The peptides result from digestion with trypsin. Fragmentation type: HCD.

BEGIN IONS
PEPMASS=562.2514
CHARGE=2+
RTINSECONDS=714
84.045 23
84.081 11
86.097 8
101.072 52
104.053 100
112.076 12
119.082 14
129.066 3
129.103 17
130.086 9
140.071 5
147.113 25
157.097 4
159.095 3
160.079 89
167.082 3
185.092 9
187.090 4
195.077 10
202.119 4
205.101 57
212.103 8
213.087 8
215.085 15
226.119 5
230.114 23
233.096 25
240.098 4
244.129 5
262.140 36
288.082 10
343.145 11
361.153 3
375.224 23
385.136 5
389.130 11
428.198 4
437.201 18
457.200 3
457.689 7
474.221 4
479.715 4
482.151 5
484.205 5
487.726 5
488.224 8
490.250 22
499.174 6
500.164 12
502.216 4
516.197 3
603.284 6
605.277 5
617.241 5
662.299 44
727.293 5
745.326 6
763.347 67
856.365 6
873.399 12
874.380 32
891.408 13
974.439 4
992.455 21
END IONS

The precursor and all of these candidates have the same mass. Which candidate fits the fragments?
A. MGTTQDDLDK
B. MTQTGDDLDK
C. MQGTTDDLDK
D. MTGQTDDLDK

Best fit: B
Matches among the b and y ions: 6 for A, 11 for B, 6 for C and 8 for D.

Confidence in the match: near certain, 99%
Peaks accounted for:
  147.113 y1
  262.140 y2
  375.224 y3
  490.250 y4
  605.277 y5
  662.299 y6
  763.347 y7
  891.408 y8
  992.455 y9
  233.096 b2
  361.153 b3
  129.103 y1-H2O
  130.086 y1-NH3
  244.129 y2-H2O
  873.399 y8-H2O
  874.380 y8-NH3
  437.201 y8-H2O²⁺
  974.439 y9-H2O
  487.726 y9-H2O²⁺
  215.085 b2-H2O
  343.145 b3-H2O
  205.101 a2
  202.119 internal TQ-CO
  212.103 internal TQ-H2O
  230.114 internal TQ
  288.082 internal GDD
  389.130 internal TGDD
  84.045 immonium Q-NH3
  84.081 immonium K-NH3
  86.097 immonium L/I
  101.072 immonium Q
  104.053 immonium M